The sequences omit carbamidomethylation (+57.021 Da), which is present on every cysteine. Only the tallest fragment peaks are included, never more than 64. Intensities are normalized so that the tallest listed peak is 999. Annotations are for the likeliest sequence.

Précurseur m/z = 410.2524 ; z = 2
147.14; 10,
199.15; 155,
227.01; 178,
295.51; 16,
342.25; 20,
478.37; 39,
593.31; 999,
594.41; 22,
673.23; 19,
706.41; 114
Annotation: 147.14 -> y1 +K, 478.37 -> y4 +FAL, 593.31 -> y5 +D, 706.41 -> y6 +L, 227.01 -> b2 +LL, 342.25 -> b3 +D, 199.15 -> a2, 594.41 -> y5 iso1
Peptide call: LLDFALK (prob. 99%)
Mods: none
Calculated mass: 818.4902 Da
Explained intensity: 98%
Bond coverage: 4 of 6
Protein: Isocitrate dehydrogenase [NADP] (Os01g0654500, A0A8J8XY43)
Location: 352-358
Order not fixed by the main ion series: F4-L6

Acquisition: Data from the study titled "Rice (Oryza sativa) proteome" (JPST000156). Species: Oryza sativa. Recorded for this sample: material: undifferentiated cultured cells; extract: tryptic digest. Digestion was done with trypsin. Tandem mass spectra were obtained on LTQ Orbitrap. Low-resolution MS/MS; allow 0.5 m/z on fragment masses.